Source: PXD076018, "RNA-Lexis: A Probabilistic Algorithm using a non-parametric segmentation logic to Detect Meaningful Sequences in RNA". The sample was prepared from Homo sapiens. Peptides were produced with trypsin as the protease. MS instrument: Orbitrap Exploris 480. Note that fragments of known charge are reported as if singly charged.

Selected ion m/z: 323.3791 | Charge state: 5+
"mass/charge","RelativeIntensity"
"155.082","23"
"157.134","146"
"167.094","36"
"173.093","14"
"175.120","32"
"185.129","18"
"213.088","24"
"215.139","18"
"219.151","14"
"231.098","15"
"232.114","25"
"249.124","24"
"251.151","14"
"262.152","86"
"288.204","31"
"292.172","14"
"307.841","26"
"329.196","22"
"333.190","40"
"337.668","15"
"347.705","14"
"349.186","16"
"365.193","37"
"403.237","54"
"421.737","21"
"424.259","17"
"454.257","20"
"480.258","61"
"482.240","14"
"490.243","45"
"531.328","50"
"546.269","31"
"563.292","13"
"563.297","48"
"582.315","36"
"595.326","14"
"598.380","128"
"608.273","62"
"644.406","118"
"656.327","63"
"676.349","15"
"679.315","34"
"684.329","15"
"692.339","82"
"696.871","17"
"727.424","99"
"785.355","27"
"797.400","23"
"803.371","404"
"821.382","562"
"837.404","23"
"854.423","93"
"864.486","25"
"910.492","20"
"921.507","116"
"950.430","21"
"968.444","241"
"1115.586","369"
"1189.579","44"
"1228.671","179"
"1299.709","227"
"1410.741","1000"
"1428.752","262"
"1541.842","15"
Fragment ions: y_12-H2O (1410.741), y_9 (1115.586), y_12 (1428.752), y_11 (1299.709), y_10 (1228.671), a_2 (157.134), y_5 (598.380), y_8 (921.507), y_6 (727.424), b_13+++ (480.258), internal LH(cam)G (365.193), y_1 (175.120), y_8+++ (307.841), y_7 (864.486), internal PG (155.082), y_3 (329.196), b_2 (185.129), y_13 (1541.842)
First choice: AIEALH(cam)GHELRPGR
Confidence in the match: likely
Competing matches: AIEALHGH(cam)ELRPGR, unlikely
From protein: RNA-binding protein 14 (RBM14, Q96PK6); Protein positions: 51-64; Species: Homo sapiens